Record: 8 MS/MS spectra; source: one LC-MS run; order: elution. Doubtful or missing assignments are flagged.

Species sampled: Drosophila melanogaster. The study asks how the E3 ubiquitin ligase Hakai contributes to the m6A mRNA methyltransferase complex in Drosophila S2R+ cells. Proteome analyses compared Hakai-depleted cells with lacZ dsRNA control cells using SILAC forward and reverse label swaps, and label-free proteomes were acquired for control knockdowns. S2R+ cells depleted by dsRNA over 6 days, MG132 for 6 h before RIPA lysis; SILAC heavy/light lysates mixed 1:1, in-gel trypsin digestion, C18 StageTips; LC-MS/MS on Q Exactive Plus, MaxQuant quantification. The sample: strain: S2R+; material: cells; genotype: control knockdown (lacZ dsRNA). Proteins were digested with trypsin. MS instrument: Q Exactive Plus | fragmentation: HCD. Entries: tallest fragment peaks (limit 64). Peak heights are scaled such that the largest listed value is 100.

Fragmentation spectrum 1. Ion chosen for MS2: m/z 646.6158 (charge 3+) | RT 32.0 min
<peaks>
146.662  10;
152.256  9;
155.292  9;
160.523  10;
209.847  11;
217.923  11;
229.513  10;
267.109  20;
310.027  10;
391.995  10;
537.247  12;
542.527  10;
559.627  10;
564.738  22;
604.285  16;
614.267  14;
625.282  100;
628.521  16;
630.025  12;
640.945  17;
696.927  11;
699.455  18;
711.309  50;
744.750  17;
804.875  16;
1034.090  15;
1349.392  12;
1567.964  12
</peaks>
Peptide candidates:
1. HEDLKEM(+15.99)NDVSSGM(+15.99)ASR | fairly high, 90%
Molecular formula: C75H124N24O32S2; Error: +0.0 ppm; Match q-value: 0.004; Residues whose order the peaks leave open: H1-E2, D3-D9, G13-R17
Annotation:
| m/z | ion |
|---|---|
| 267.109 | b2 |
| 537.247 | y5 |
| 564.738 | b9++ |
| 614.267 | b10++ |
| 625.282 | p-CH4SO+++ |
| 640.945 | p-NH3+++ |
| 711.309 | y7 |

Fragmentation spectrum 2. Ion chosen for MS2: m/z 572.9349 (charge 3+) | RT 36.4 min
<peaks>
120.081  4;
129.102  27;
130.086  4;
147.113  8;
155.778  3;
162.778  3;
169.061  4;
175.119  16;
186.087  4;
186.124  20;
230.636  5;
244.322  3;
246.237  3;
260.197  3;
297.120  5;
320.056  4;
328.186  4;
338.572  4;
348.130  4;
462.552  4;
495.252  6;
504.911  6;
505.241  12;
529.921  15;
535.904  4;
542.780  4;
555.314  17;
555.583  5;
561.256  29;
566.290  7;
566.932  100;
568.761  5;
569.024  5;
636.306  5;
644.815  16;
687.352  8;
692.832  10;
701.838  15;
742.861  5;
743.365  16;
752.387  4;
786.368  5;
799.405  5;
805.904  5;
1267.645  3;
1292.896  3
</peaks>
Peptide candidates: no confident match

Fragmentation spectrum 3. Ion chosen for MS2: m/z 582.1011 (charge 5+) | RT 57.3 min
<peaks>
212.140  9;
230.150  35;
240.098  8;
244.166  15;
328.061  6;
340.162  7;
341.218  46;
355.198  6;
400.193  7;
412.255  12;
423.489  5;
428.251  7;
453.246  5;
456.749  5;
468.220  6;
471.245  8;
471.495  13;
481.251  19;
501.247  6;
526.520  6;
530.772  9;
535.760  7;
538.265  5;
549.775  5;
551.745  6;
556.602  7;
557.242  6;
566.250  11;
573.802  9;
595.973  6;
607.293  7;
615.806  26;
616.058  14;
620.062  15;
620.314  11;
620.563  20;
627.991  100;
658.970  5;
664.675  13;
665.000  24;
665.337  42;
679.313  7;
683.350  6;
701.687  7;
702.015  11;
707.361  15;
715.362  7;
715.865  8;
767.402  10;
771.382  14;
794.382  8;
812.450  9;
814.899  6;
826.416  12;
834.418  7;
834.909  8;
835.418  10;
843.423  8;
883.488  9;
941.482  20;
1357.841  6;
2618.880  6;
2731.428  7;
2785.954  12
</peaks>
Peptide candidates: unidentified

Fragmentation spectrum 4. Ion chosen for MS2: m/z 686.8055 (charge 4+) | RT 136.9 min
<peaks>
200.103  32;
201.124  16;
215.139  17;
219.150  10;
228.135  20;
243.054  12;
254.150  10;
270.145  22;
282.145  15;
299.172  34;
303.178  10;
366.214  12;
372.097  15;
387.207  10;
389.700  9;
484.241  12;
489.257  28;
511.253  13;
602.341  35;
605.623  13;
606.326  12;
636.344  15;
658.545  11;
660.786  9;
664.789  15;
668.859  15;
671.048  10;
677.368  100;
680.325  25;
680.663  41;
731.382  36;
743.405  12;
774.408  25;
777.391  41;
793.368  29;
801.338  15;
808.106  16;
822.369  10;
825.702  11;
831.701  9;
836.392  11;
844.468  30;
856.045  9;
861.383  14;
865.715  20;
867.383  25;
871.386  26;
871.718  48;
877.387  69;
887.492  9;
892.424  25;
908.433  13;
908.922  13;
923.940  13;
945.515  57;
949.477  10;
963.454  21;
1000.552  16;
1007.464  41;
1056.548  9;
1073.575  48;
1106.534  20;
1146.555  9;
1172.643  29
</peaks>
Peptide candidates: no reliable match

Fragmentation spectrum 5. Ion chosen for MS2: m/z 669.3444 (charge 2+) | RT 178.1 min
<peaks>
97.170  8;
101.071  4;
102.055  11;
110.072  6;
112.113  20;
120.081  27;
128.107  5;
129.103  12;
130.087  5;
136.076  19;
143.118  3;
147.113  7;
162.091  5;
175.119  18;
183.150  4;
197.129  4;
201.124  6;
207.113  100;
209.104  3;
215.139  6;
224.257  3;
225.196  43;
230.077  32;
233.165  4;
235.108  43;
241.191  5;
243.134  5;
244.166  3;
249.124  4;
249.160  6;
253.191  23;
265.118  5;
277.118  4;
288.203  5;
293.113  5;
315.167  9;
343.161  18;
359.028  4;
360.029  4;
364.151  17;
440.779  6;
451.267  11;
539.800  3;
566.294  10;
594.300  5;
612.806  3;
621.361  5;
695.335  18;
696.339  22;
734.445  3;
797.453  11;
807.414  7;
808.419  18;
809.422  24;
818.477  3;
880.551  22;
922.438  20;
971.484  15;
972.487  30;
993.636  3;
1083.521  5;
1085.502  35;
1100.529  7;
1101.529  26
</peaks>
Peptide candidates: no peptide assigned

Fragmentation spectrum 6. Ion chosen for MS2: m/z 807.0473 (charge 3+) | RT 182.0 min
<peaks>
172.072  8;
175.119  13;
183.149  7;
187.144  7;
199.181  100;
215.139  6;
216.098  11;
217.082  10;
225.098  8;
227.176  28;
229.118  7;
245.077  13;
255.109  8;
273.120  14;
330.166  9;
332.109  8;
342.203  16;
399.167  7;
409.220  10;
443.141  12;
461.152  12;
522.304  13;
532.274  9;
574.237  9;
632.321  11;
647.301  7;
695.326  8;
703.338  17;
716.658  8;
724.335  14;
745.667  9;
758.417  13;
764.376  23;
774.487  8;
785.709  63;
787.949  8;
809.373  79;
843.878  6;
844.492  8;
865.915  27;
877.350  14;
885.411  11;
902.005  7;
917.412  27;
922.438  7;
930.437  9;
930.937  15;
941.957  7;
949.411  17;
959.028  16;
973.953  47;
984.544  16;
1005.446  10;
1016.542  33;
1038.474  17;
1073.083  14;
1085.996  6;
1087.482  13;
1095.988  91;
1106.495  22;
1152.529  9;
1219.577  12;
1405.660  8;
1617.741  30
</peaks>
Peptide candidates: no reliable match

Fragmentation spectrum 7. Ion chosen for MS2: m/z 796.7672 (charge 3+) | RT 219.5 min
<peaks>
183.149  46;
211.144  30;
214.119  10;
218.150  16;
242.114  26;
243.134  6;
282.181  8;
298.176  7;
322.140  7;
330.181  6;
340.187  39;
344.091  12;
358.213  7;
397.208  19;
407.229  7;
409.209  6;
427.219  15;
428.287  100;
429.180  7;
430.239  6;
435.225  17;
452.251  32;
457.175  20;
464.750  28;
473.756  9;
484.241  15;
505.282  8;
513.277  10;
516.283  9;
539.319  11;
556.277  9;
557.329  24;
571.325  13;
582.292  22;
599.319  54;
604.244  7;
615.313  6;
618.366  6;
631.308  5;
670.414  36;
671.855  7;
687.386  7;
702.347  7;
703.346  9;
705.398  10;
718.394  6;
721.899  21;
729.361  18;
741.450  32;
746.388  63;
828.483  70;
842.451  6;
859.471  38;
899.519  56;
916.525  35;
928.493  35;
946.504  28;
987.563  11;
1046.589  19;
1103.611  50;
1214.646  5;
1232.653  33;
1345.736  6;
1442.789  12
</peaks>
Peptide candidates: unknown

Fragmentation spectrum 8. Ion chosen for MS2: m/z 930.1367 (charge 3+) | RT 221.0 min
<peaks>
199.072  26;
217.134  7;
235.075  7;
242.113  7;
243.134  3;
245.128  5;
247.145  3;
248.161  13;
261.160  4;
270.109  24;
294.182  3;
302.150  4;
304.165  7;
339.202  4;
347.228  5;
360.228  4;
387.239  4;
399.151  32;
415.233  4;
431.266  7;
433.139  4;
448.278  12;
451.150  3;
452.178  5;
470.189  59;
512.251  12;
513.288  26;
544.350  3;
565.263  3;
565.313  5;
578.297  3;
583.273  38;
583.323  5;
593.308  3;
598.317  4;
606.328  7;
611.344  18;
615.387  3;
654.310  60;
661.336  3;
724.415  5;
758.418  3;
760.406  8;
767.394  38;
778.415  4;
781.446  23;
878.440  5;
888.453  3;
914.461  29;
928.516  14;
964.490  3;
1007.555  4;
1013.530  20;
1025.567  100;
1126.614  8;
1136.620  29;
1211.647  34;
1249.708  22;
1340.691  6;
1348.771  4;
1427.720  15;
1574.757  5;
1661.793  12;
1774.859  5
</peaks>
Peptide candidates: no reliable match